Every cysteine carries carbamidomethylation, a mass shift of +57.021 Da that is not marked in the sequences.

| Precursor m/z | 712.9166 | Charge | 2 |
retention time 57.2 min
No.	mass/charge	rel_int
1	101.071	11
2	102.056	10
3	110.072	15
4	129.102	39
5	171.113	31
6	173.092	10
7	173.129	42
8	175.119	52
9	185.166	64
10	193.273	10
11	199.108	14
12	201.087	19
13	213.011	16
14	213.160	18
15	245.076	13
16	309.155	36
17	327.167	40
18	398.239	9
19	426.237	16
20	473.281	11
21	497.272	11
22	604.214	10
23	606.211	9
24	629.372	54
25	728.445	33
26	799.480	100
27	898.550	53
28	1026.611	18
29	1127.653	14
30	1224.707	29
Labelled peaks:
y1 175.119
y4 473.281
y6 629.372
y7 728.445
y8 799.480
y9 898.550
y10 1026.611
y11 1127.653
y12 1224.707
a2 173.129
internal-VA 171.113
internal-PT 199.108
internal-PTQ-H2O 309.155
internal-PTQ 327.167
internal-QVAV 398.239
internal-PTQV 426.237
internal-PTQVA 497.272
Imm-Q 101.071
Leading candidate: SIPTQVAVGVQGIR
Est. probability: 0.99
Mods: none; Chemical formula: C62H109N19O19; Calculated mass: 1423.8147 Da; Intensity explained: 71%; Bonds covered: 9 of 13; Measured neutral mass: 1423.819 Da; Order not fixed by the main ion series: S1-I2, G9-V10, Q11-I13

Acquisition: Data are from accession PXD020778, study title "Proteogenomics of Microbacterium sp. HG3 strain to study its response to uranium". The sample was sourced from Microbacterium sp. Experimental condition: strain: HG3. The enzyme used for digestion was trypsin. Spectra from Q Exactive HF.